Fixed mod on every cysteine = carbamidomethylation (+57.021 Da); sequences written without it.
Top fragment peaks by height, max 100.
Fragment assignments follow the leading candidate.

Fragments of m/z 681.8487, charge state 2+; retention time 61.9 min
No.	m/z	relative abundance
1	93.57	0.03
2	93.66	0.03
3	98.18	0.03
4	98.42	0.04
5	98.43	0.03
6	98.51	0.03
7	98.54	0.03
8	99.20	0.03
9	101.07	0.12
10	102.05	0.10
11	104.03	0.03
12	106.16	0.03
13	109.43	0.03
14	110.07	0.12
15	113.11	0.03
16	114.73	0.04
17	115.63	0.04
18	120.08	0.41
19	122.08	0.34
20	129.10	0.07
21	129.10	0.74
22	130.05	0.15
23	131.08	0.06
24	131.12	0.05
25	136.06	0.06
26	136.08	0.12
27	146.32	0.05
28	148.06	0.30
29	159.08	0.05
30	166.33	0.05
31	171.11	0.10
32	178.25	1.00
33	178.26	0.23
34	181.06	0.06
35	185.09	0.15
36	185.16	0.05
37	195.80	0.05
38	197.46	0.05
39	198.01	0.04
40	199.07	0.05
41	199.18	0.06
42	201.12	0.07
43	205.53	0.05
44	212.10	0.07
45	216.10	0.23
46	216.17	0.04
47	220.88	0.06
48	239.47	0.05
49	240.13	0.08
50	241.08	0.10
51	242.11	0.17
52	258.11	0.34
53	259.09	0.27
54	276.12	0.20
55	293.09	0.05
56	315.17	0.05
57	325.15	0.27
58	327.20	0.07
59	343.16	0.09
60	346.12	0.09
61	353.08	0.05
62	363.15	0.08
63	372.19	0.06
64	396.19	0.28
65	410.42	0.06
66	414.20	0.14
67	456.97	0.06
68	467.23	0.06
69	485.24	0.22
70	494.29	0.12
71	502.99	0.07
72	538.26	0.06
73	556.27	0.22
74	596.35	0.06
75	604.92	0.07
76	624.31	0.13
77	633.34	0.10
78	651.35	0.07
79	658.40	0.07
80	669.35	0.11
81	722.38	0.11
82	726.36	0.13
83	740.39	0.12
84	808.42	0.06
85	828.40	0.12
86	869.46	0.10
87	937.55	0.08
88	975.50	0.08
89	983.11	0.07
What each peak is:
- 148.06: y1 +E
- 276.12: y2 +Q
- 363.15: y3 +S
- 185.09: b2 +(ac)-AA
- 242.11: b3 +G
- 343.16: b4 +T
- 414.20: b5 +A
- 485.24: b6 +A
- 556.27: b7 +A
- 669.35: b8 +L
- 740.39: b9 +A
- 130.05: y1-H2O
- 258.11: y2-H2O
- 259.09: y2-NH3
- 346.12: y3-NH3
- 325.15: b4-H2O
- 396.19: b5-H2O
- 467.23: b6-H2O
- 538.26: b7-H2O
- 651.35: b8-H2O
- 722.38: b9-H2O
- 869.46: b10-H2O
- 315.17: a4
- 327.20: AAAL internal
- 101.07: Imm-Q
- 102.05: Imm-E
- 120.08: Imm-F
Match: (ac)-AAGTAAALAFLSQE 0.99
Modifications: acetylation on the N-terminus
Theoretical neutral mass: 1361.6827 Da
Explained intensity: 42%
Backbone bonds with an ion: 11 of 13
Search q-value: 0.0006
From protein: Nucleoplasmin-3 (NPM3, O75607)
Protein positions: 2-15
Residues whose order the peaks leave open: A1-A2, F10-L11

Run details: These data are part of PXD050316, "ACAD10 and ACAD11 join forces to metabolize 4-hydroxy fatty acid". The origin of the sample is Homo sapiens. Experimental condition: material: cell lysate affinity pull-down; extract: anti-HA pull-down. Proteins were proteolysed with Glu-C. Spectra from Orbitrap Fusion Lumos, fragmentation method HCD.